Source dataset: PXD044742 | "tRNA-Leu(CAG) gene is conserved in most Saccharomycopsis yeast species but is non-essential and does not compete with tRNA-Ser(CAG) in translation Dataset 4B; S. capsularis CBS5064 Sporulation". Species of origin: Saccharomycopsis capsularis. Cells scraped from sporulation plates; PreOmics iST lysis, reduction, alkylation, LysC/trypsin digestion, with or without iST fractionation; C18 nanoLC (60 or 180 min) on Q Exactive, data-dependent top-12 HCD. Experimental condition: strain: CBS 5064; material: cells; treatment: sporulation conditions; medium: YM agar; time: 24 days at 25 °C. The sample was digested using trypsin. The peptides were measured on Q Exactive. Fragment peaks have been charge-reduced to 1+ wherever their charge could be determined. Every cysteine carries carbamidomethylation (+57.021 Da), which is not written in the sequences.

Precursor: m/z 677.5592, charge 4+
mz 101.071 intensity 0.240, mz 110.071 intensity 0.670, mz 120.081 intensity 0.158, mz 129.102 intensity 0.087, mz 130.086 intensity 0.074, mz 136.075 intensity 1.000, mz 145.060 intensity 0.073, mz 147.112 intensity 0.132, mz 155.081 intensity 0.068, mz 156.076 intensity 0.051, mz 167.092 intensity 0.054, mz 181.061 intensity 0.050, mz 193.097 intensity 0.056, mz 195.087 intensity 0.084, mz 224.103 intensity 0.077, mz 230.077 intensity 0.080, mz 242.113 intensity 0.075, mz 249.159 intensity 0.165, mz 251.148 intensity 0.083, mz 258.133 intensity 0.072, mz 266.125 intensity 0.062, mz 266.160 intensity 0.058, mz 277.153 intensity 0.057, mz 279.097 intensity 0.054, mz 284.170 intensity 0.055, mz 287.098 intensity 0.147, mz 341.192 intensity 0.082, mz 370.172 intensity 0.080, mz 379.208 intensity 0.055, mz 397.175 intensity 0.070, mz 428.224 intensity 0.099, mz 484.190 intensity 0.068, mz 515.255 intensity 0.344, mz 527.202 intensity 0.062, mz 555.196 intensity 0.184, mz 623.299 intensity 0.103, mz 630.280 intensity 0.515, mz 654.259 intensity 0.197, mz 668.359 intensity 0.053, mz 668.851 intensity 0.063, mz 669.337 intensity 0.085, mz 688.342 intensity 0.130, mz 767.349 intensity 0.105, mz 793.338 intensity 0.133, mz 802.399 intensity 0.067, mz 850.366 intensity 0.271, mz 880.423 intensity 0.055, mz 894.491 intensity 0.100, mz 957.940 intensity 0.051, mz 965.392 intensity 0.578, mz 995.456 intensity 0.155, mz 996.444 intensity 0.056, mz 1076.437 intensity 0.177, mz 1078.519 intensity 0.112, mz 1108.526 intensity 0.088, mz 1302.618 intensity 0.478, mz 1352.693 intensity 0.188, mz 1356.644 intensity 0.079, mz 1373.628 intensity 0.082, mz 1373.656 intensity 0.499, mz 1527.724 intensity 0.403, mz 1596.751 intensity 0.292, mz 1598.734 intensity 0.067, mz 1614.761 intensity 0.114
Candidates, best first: {"EGMYVWIDVHGSPGSQNGYDSSGHK": "fairly high, 90%"}
Mods: none
Theoretical neutral mass: 2706.1769 Da
Precursor mass error: +11.4 ppm
Share of listed intensity explained: 41%
From protein: glucan 1,3-beta-glucosidase (DASC09_000600, A0AAV5QE68)
Position in protein: 181-205
Peptide ends: one end was not made by the enzyme
Stretches of unproven order: E1-N17
Fragment annotation: immonium Q = 101.07; immonium H = 110.07; y1-H2O+ = 129.10; y1-NH3+ = 130.09; immonium Y = 136.08; y1+ = 147.11; internal GSP-H2O = 224.10; internal GSP = 242.11; y5++ = 258.13; y2-H2O+ = 266.16; y2+ = 284.17; y3+ = 341.19; internal PGSQ = 370.17; y7++ = 397.18; y4+ = 428.22; y5+ = 515.26; y6+ = 630.28; y7+ = 793.34; y8+ = 850.37